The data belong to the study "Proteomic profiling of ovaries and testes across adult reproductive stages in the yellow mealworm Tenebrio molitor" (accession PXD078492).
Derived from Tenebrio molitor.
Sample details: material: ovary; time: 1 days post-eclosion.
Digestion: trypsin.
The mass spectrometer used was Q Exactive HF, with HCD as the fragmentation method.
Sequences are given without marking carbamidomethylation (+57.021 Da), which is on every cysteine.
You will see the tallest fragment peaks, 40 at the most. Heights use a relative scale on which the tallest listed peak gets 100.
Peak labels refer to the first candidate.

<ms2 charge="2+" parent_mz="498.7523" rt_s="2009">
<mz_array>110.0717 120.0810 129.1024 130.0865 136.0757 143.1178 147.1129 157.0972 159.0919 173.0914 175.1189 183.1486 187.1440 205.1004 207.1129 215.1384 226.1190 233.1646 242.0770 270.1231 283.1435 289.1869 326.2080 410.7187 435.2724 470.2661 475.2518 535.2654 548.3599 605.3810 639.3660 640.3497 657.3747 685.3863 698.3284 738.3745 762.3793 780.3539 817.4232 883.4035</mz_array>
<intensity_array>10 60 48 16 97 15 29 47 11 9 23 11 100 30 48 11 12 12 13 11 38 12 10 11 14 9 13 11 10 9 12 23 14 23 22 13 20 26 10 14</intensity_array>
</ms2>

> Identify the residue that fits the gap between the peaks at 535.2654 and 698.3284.
gap=163.0630; residue=tyrosine (Y); residue mass=163.0633

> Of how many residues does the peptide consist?
8 amino acid residues.

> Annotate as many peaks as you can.
136.0757 imm. Y, 175.1189 y1, 698.3284 y5, 143.1178 a2, 883.4035 y7, 535.2654 y4

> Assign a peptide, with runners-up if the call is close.
LGQYSCLR (very high)

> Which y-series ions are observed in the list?
y1, y4, y5 and y7.

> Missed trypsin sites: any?
No missed cleavages.

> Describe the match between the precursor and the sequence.
The calculated m/z equals 498.7502; accordingly, the error equals +4.2 ppm.

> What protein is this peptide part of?
Zinc finger protein 330 (GEV33_006937, A0A8J6HJM6), residues 142 to 149.